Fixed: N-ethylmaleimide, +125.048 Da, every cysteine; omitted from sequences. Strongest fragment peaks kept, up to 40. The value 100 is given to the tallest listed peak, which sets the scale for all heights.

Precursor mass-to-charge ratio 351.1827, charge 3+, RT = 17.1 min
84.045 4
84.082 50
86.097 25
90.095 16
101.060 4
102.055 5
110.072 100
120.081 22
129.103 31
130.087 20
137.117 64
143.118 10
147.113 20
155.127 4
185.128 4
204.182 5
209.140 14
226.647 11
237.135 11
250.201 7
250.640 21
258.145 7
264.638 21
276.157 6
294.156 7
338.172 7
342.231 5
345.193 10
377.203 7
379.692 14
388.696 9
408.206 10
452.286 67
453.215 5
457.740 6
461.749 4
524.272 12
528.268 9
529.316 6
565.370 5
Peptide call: HVGPHFTEK
Assignment confidence: 0.99
Elemental formula: C48H70N14O13 | Mass error: +1.5 ppm | Bonds covered: 7 of 8 | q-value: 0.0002 | Protein's organism: Drosophila melanogaster | Observed mass: 1050.526 Da | Order not fixed by the main ion series: P4-H5
Explained peaks:
* 147.113 = y1 +K
* 276.157 = y2 +E
* 377.203 = y3 +T
* 524.272 = y4 +F
* 379.692 = y6^2+ +PH
* 408.206 = y7^2+ +G
* 457.740 = y8^2+ +V
* 237.135 = b2 +HV
* 294.156 = b3 +G
* 528.268 = b5 +PH
* 264.638 = b5^2+
* 338.172 = b6^2+ +F
* 388.696 = b7^2+ +T
* 453.215 = b8^2+ +E
* 129.103 = y1-18
* 130.087 = y1-17
* 258.145 = y2-18
* 209.140 = a2
* 84.045 = imm E-18
* 84.082 = imm K-17
* 102.055 = imm E
* 110.072 = imm H
* 120.081 = imm F

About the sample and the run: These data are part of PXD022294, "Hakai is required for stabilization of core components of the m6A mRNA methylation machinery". Sample source (organism): Drosophila melanogaster. Recorded for this sample: strain: S2R+; material: cells; silac mix: Hakai knockdown (heavy) vs lacZ control knockdown (light), forward. The enzyme used for digestion was trypsin. Instrument: Q Exactive Plus; fragmentation: HCD.